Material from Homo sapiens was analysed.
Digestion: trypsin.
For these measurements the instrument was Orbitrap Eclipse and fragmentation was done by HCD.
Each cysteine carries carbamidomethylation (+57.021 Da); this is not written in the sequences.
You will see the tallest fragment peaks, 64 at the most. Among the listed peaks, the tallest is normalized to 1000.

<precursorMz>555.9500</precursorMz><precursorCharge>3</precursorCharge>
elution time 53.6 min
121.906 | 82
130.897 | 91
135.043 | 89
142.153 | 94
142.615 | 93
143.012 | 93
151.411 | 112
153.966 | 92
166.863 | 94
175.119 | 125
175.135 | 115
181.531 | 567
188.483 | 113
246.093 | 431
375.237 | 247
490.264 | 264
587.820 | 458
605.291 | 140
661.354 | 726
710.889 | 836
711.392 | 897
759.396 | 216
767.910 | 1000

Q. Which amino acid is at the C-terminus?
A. R, that is, arginine.

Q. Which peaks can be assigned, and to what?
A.
175.12 y1 +R
375.24 y3 +SL
490.26 y4 +D
605.29 y5 +D
587.82 y10^2
661.35 y11^2 +F
710.89 y12^2 +V
767.91 y13^2 +N
246.09 b2 +MN
759.40 y13-NH3^2
711.39 y12^2 13C

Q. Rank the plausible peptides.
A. MNVFNIRSVDDSLR
Reliability: 0.99

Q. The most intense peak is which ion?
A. That peak, m/z 767.910, is y13^2: the last 13 residues (NVFNIRSVDDSLR), charge 2+.

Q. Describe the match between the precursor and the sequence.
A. We calculate m/z 555.9508, so the error is -1.4 ppm.